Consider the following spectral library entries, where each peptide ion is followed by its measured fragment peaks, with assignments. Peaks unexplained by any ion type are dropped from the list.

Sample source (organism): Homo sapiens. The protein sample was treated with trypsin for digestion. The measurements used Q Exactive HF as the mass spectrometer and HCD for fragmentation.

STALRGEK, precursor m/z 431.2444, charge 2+
129.103/100 (y1-H2O)
130.087/34 (y1-NH3)
147.113/36 (y1)
161.092/29 (a2)
171.077/31 (b2-H2O)
189.087/17 (b2)
242.114/11 (b3-H2O)
258.145/6 (y2-H2O)
333.177/9 (y3)
337.204/6 (y6^2)
341.229/9 (ALR internal)
387.728/12 (y7^2)
472.252/5 (y4-NH3)
489.279/11 (y4)
584.353/6 (y5-H2O)
585.339/8 (y5-NH3)
602.363/30 (y5)
655.391/11 (y6-H2O)
656.376/17 (y6-NH3)
673.399/81 (y6)
687.380/17 (a7)
715.378/6 (b7)
774.448/8 (y7)
Reliability: confident

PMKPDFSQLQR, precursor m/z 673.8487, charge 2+
120.081/10 (F immonium)
157.109/3 (y1-H2O)
158.092/13 (y1-NH3)
175.119/49 (y1)
201.106/34 (a2)
229.100/14 (b2)
286.151/6 (y2-NH3)
303.178/5 (y2)
357.194/4 (b3)
360.157/6 (PDF internal)
416.261/6 (y3)
495.755/3 (y8^2)
544.321/4 (y4)
559.802/6 (y9^2)
631.354/10 (y5)
688.334/4 (PDFSQL internal)
778.421/49 (y6)
893.451/14 (y7)
972.493/4 (y8-H2O)
973.479/7 (y8-NH3)
990.501/100 (y8)
1118.603/8 (y9)
Reliability: confident